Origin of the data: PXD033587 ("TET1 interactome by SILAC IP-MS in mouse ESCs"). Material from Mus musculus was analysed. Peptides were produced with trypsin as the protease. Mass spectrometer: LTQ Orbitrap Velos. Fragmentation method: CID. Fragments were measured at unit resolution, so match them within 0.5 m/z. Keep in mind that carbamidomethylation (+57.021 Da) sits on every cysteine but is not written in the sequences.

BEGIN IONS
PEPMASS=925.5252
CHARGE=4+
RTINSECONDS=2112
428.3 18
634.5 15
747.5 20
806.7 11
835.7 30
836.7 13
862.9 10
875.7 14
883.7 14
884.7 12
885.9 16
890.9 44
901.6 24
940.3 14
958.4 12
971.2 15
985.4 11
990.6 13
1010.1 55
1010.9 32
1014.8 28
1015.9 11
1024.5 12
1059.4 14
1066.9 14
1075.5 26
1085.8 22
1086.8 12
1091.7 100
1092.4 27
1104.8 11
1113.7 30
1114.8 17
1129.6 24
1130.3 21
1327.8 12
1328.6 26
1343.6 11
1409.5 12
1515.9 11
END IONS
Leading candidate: LAQDPFPLYPGELLEK[Label:13C(6)15N(2)]DITPLQVVLPNTALHLK[Label:13C(6)15N(2)]
Match confidence: 0.90
Also possible: -
Molecular formula: C161[13C]12H276N36[15N]4O48
Theoretical neutral mass: 3698.0670 Da
Bond coverage: 11 of 32
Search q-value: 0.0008
Protein match: Major vault protein (Mvp, Q9EQK5)
Observed mass: 3698.072 Da
Stretches of unproven order: L1-D4, P7-L8, P10-L13, L14-I18, P20-V23, P26-K33
Fragment annotation: y_29+++ (1091.7), y_27+++ (1010.1), y_10 (1113.7), y_9 (1014.8), b_19++ (1075.5), y_8 (901.6), y_20++ (1129.6), b_4 (428.3), y_10 M+1 (1114.8), y_24+++ (885.9), y_25+++ or y_17++ (940.3), y_28+++ (1059.4), b_18++ (1024.5), y_25++ (1409.5), y_24++ (1327.8), y_9 M+1 (1015.9), b_24++ (1343.6)